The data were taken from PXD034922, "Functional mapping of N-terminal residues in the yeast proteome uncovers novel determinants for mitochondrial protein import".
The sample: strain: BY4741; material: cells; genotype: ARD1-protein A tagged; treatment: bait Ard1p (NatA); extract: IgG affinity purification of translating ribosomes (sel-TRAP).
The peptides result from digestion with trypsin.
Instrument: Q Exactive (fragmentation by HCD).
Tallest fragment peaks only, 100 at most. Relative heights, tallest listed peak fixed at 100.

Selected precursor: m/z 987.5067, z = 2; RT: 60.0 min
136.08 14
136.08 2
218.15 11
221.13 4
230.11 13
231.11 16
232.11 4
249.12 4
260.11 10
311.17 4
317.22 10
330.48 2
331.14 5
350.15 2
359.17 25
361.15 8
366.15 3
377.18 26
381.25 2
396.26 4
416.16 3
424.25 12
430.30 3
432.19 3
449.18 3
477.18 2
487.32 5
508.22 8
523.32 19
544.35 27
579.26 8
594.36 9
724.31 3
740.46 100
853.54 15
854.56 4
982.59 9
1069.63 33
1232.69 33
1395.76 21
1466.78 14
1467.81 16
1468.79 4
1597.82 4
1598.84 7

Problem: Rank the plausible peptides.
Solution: FTQMAYYSEIPVGGLVAK (0.99)

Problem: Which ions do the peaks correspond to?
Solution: Y immonium 136.08, y2 218.15, a2 221.13, int(TQ) 230.11, b2-H2O 231.11, int(QM-CO) 232.11, b2 249.12, int(QM) 260.11, int(PVGG) 311.17, y3 317.22, int(QMA) 331.14, b3-H2O 359.17, int(TQM) 361.15, int(MAY) 366.15, b3 377.18, int(PVGGL) 424.25, y4 430.30, y5 487.32, b4 508.22, int(PVGGLV) 523.32, y6 544.35, b5 579.26, b6-H2O 724.31, y8 740.46, y9 853.54, y10 982.59, y11 1069.63, y12 1232.69, y13 1395.76, y14 1466.78, y15 1597.82, y15 isotope 1598.84

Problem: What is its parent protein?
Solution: N-alpha-acetyltransferase NAT5 (NAT5, Q08689), residues 60 to 77.